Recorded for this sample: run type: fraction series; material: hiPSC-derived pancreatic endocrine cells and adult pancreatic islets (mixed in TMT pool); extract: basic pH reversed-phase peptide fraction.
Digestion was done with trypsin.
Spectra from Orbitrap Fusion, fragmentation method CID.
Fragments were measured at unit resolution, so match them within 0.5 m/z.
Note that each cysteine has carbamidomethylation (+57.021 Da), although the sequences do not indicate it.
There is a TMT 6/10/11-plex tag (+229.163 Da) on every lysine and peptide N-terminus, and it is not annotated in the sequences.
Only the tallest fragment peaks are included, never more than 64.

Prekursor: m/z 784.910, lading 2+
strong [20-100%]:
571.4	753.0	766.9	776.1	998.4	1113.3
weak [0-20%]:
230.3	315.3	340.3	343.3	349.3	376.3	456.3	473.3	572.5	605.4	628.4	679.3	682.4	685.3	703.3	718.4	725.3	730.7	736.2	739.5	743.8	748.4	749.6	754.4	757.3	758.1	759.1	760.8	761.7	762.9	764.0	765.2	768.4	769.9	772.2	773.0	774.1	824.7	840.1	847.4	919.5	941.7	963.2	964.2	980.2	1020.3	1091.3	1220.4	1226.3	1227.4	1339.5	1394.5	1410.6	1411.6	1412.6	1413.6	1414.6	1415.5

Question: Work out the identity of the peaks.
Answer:
ion	m/z
a1	315.3
b1	343.3
y3	349.3
b2	456.3
b3	571.4
b3 isotope	572.5
b4	628.4
b5	685.3
b6-H2O	754.4
b6	772.2
precursor-H2O++	776.1
b7	919.5
y10	998.4
b8	1020.3
y11	1113.3
b10	1220.4
y12	1226.3
y12 isotope	1227.4
b12	1394.5

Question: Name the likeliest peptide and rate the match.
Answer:
  LLDGGSFTAESSR - confident

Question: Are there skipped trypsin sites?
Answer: Count: 0.

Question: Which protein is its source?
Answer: EEIG family member 2 (EEIG2, Q5T8I3), residues 34 to 46.

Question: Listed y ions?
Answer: y3, y10, y11 and y12.